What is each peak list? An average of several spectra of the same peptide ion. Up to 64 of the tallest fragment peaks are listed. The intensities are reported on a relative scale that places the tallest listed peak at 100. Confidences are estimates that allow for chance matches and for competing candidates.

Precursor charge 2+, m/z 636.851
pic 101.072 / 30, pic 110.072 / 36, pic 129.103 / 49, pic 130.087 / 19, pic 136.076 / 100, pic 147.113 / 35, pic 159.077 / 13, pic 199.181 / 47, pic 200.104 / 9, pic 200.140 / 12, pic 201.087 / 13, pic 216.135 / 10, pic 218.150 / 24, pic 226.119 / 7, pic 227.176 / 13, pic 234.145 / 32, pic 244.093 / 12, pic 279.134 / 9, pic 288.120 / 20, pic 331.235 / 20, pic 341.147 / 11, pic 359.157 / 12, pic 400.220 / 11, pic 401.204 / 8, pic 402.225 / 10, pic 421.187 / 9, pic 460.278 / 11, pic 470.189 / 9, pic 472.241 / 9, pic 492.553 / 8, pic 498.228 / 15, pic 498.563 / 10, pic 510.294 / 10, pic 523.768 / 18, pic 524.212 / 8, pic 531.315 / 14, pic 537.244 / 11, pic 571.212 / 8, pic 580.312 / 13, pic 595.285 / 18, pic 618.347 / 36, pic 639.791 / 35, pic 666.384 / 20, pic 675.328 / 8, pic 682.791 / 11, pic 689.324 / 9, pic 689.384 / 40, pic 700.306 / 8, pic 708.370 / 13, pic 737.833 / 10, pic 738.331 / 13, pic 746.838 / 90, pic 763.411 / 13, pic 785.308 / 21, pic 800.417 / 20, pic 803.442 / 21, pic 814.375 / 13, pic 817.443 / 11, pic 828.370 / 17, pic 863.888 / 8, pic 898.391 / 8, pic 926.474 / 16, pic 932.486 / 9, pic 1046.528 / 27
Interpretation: IINEHGVYLSK [0.99]
Matched intensity: 41% | Bonds covered: 9 of 10
Assigned peaks: 147.113 is y1, 234.145 is y2, 510.294 is y4, 666.384 is y6, 803.442 is y7, 402.225 is y7^2, 932.486 is y8, 1046.528 is y9, 523.768 is y9^2, 580.312 is y10^2, 227.176 is b2, 763.411 is b7, 926.474 is b8, 129.103 is y1-H2O, 130.087 is y1-NH3, 216.135 is y2-H2O, 199.181 is a2, 110.072 is immonium H, 136.076 is immonium Y

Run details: Sample organism: Escherichia coli. Fragmentation type: HCD.